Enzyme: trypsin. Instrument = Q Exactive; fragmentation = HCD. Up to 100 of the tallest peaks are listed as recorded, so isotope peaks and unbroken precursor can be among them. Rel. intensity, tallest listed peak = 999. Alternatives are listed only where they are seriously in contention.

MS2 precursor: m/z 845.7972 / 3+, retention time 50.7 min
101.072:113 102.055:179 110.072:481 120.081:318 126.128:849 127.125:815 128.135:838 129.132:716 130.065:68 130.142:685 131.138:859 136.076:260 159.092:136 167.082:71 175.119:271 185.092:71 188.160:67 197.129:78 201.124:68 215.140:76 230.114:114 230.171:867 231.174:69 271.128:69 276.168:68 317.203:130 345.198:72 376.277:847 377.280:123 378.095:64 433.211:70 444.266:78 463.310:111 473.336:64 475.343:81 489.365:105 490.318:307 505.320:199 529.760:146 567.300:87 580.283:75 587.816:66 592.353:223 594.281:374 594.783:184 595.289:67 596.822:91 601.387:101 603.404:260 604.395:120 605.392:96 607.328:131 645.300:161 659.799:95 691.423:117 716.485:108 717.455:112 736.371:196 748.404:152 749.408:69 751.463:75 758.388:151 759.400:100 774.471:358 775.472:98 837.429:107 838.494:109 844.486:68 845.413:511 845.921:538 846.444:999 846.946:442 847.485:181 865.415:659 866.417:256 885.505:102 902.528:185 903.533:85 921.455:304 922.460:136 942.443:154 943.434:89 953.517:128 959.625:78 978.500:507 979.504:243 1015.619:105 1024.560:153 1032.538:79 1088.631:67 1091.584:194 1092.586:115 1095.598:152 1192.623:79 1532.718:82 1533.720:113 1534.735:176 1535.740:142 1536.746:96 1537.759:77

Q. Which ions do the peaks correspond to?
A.
- y1, 376.277
- y2, 490.318
- y3, 603.404
- y5, 774.471
- y6, 902.528
- y7, 1015.619
- b1, 345.198
- b2, 444.266
- b3, 607.328
- b4, 736.371
- b5, 865.415
- b6, 978.500
- b7, 1091.584
- b8, 1192.623
- y6-NH3, 885.505
- a1, 317.203
- imm(Q), 101.072
- imm(E), 102.055
- imm(Y), 136.076
- tag ion, 230.171
- reporter ion, 126.128
- reporter ion, 127.125
- reporter ion, 128.135
- reporter ion, 129.132
- reporter ion, 130.142
- reporter ion, 131.138
- tag ion isotope, 231.174
- y1 isotope, 377.280
- y5 isotope, 775.472
- b5 isotope, 866.417
- y6 isotope, 903.533
- b6 isotope, 979.504
- b7 isotope, 1092.586

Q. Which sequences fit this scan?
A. [TMT6plex]-DVYEELLTQAEIQGNINK[TMT6plex]
Certainty: 99%
Alternatives: none found

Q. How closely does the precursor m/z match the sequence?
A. Against the calculated m/z of 845.7951, the error is +2.5 ppm.

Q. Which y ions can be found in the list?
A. y1, y2, y3, y5, y6 and y7.

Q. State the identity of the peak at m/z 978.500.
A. The ion b6 gives the peak at m/z 978.500; it corresponds to the first 6 residues (DVYEEL), charge 1+.

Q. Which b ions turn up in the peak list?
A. b1, b2, b3, b4, b5, b6, b7 and b8.